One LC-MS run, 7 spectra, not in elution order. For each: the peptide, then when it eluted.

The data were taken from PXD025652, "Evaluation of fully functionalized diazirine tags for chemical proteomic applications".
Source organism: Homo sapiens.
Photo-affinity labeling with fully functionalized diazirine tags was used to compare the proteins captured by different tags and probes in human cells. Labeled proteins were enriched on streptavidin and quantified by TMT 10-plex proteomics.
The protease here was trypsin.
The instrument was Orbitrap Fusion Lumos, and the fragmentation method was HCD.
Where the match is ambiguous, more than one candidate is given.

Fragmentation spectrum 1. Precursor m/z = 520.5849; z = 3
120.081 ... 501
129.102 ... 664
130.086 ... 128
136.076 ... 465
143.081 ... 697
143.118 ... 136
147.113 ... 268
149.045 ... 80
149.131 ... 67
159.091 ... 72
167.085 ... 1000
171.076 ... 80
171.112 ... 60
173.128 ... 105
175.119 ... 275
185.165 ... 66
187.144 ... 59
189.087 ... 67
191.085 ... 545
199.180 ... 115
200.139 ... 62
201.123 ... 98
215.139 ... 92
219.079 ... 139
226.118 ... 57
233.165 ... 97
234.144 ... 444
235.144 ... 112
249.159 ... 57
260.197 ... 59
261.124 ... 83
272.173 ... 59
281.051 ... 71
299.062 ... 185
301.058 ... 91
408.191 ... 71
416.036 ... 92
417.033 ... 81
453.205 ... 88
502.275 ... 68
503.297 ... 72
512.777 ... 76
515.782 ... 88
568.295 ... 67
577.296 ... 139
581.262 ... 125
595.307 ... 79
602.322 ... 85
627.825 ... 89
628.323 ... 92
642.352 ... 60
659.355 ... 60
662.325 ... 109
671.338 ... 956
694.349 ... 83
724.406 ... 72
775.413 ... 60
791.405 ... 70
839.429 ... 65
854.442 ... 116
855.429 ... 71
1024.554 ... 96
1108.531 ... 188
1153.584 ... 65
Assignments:
m/z 147.11: y1 +K
m/z 234.14: y2 +S
m/z 595.31: y5 +FVD
m/z 854.44: y7 +MK
m/z 1024.55: y9 +GL
m/z 512.78: y9 2+
m/z 1153.58: y10 +E
m/z 577.30: y10 2+
m/z 627.83: y11 2+ +T
m/z 671.34: y12 2+ +S
m/z 219.08: b2 +SM
m/z 129.10: y1-H2O
m/z 130.09: y1-NH3
m/z 568.30: y10-H2O 2+
m/z 191.09: a2
m/z 120.08: imm. F
m/z 628.32: y11 2+ 13C
First choice: SMSTEGLMKFVDSK - 99%
Elution time: 46.6 minutes

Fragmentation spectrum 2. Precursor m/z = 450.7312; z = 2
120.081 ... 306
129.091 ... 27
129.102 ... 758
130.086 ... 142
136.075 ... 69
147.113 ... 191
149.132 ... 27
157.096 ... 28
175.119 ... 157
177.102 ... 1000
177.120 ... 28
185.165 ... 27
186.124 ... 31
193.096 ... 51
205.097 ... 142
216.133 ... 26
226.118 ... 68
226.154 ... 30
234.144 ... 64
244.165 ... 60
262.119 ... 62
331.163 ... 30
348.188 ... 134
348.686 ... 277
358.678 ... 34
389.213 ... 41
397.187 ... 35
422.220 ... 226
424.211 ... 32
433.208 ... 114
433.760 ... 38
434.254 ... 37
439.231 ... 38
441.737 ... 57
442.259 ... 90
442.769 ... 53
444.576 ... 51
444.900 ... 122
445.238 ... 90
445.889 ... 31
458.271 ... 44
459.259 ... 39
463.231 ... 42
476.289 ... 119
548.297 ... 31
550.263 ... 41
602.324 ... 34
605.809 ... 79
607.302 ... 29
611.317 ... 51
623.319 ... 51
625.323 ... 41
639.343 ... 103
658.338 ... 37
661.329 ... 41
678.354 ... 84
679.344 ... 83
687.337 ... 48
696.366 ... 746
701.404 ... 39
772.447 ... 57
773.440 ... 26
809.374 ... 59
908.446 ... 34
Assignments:
m/z 147.11: y1 +K
m/z 234.14: y2 +S
m/z 348.19: y3 +N
m/z 639.34: y5 +YK
m/z 696.37: y6 +G
m/z 348.69: y6 2+
m/z 422.22: y7 2+ +F
m/z 205.10: b2 +GF
m/z 262.12: b3 +G
m/z 129.10: y1-H2O
m/z 130.09: y1-NH3
m/z 216.13: y2-H2O
m/z 331.16: y3-NH3
m/z 458.27: y4-H2O
m/z 459.26: y4-NH3
m/z 678.35: y6-H2O
m/z 679.34: y6-NH3
m/z 177.10: a2
m/z 463.23: internal GYKN
m/z 120.08: imm. F
m/z 136.08: imm. Y
First choice: GFGYKNSK - 99%
Elution time: 20.3 minutes

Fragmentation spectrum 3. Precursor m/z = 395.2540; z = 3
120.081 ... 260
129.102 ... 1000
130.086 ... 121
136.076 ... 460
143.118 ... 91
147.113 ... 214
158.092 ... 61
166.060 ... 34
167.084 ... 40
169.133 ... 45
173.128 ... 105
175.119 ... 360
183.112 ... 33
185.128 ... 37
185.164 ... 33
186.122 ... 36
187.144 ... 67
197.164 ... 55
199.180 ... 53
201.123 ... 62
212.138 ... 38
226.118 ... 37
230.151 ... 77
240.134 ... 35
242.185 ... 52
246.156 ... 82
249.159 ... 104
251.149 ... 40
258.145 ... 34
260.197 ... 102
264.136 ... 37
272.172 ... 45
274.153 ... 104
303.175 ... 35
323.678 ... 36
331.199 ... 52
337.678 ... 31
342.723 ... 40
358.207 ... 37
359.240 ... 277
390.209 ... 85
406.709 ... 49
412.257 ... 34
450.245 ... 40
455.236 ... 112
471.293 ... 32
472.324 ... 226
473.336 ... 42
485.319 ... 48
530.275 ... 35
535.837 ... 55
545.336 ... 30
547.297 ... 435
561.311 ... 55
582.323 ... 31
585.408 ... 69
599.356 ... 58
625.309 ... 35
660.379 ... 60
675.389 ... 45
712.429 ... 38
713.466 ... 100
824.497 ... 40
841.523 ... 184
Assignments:
m/z 175.12: y1 +R
m/z 246.16: y2 +A
m/z 359.24: y3 +L
m/z 472.32: y4 +I
m/z 585.41: y5 +L
m/z 713.47: y6 +Q
m/z 841.52: y7 +Q
m/z 535.84: y9 2+ +TK
m/z 471.29: b4
m/z 599.36: b5 +Q
m/z 712.43: b6 +L
m/z 158.09: y1-NH3
m/z 824.50: y7-NH3
m/z 582.32: b5-NH3
m/z 187.14: a2
m/z 358.21: internal TKQ
First choice: LTKQQLILAR - 99%
Elution time: 31.3 minutes

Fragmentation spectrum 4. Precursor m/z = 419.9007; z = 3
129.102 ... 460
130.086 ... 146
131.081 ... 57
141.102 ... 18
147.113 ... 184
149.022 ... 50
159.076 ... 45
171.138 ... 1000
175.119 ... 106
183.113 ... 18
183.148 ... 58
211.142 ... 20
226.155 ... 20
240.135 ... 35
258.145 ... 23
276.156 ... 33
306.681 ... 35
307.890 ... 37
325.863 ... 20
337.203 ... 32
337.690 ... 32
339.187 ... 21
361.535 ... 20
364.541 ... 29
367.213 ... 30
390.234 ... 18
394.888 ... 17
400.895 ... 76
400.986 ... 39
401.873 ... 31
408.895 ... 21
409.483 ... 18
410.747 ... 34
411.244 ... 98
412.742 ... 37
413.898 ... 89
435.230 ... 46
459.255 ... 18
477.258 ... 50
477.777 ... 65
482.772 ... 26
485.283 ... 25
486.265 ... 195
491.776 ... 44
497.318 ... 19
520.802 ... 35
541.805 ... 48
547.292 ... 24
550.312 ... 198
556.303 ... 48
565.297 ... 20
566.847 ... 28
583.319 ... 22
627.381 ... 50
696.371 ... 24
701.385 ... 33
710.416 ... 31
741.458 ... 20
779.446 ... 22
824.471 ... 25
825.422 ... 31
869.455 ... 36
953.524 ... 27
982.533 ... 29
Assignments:
m/z 147.11: y1 +K
m/z 276.16: y2 +E
m/z 701.39: y7
m/z 486.27: y9 2+ +NR
m/z 550.31: y10 2+ +K
m/z 367.21: y10 3+
m/z 400.90: y11 3+ +T
m/z 159.08: b2 +GT
m/z 869.46: b9
m/z 435.23: b9 2+
m/z 982.53: b10 +L
m/z 491.78: b10 2+
m/z 556.30: b11 2+ +E
m/z 129.10: y1-H2O
m/z 130.09: y1-NH3
m/z 258.15: y2-H2O
m/z 953.52: y9-H2O
m/z 477.26: y9-H2O 2+
m/z 541.81: y10-NH3 2+
m/z 482.77: b10-H2O 2+
m/z 547.29: b11-H2O 2+
m/z 131.08: a2
m/z 413.90: prec-H2O 3+
First choice: GTKNRPGSALEK - 99%
Elution time: 19.3 minutes

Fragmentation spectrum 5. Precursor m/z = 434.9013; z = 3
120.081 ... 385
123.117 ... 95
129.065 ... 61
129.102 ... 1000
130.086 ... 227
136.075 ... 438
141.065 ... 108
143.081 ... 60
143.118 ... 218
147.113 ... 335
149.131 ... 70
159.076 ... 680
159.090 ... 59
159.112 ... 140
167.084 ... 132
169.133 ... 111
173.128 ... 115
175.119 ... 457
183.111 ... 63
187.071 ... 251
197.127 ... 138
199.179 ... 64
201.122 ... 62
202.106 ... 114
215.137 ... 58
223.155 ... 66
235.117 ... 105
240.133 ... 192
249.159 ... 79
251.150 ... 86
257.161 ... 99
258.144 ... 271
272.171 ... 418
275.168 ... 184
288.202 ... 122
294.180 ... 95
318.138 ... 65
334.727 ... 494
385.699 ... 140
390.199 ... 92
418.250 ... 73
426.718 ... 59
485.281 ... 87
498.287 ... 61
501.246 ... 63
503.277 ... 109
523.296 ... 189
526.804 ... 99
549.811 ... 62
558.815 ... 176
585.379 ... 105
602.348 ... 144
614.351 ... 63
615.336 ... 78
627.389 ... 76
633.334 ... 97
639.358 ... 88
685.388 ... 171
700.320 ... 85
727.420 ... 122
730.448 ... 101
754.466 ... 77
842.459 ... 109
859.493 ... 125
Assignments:
m/z 147.11: y1 +K
m/z 275.17: y2 +Q
m/z 390.20: y3 +D
m/z 503.28: y4 +L
m/z 602.35: y5 +V
m/z 730.45: y6 +K
m/z 859.49: y7 +E
m/z 523.30: y9 2+ +SV
m/z 558.82: y10 2+ +A
m/z 187.07: b2 +DA
m/z 129.10: y1-H2O
m/z 130.09: y1-NH3
m/z 257.16: y2-H2O
m/z 258.14: y2-NH3
m/z 485.28: y4-H2O
m/z 842.46: y7-NH3
m/z 549.81: y10-H2O 2+
m/z 159.08: a2
First choice: DAASVEKVLDQK - 99%
Elution time: 35.8 minutes

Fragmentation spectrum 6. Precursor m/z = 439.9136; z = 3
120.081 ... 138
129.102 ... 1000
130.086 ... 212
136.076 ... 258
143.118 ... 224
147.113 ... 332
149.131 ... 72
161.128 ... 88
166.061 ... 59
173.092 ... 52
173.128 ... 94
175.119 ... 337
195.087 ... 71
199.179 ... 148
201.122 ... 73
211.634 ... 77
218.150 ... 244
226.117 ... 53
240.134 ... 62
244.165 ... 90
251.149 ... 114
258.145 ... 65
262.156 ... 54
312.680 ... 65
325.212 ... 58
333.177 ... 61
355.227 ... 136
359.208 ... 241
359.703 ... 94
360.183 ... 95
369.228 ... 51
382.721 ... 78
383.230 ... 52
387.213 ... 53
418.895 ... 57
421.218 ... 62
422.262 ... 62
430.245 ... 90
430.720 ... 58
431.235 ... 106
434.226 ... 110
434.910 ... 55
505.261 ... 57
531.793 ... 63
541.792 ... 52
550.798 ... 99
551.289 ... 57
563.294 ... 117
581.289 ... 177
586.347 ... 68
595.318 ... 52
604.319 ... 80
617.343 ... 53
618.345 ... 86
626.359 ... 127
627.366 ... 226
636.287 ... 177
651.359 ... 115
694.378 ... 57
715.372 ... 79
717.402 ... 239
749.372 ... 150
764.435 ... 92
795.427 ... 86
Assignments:
m/z 147.11: y1 +K
m/z 218.15: y2 +A
m/z 333.18: y3 +D
m/z 434.23: y4 +T
m/z 581.29: y5 +F
m/z 694.38: y6 +I
m/z 795.43: y7 +T
m/z 422.26: b3 +RHK
m/z 211.63: b3 2+
m/z 262.16: b4 2+ +T
m/z 312.68: b5 2+ +T
m/z 369.23: b6 2+ +I
m/z 550.80: b9 2+ +FTD
m/z 129.10: y1-H2O
m/z 130.09: y1-NH3
m/z 201.12: y2-NH3
m/z 541.79: b9-H2O 2+
m/z 120.08: imm. F
First choice: RHKTTIFTDAK - 99%
Elution time: 23.9 minutes

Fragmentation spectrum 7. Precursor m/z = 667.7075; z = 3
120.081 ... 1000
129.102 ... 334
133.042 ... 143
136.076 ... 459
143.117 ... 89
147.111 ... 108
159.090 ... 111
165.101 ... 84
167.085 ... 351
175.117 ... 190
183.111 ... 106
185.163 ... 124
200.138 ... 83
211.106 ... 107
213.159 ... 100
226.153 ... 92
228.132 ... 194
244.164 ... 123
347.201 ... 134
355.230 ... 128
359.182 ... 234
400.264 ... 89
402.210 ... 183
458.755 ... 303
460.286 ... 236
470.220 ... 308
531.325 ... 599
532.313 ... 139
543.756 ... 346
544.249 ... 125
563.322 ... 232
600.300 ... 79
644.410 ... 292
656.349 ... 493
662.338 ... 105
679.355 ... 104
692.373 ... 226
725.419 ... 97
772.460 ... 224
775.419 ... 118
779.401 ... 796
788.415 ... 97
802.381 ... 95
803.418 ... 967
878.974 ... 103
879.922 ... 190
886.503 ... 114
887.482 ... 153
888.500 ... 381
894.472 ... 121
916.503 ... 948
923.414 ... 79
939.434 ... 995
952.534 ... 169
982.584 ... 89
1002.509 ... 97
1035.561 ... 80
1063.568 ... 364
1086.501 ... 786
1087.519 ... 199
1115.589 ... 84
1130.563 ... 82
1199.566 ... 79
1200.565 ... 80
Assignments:
m/z 175.12: y1 +R
m/z 347.20: y3 +TA
m/z 460.29: y4 +L
m/z 531.33: y5 +A
m/z 644.41: y6 +L
m/z 772.46: y7 +Q
m/z 886.50: y8 +N
m/z 887.48: y16 2+
m/z 228.13: b2 +LN
m/z 952.53: b9
m/z 1115.59: b10 +Y
m/z 679.36: b12 2+ +NQ
m/z 165.10: y3-H2O 2+
m/z 878.97: y16-NH3 2+
m/z 211.11: b2-NH3
m/z 200.14: a2
m/z 136.08: imm. Y
First choice: LNPKTGLIDYNQLALTAR - 99%
Another precursor seems to contribute: RPPSAFFLFC(cam)SEYRPK [z=3] - y1 147.11, y2 244.16, y3 400.26, y4 563.32, b6 656.35, y6 779.40, b7 803.42, b9 1063.57, y8 1086.50
Elution time: 48.0 minutes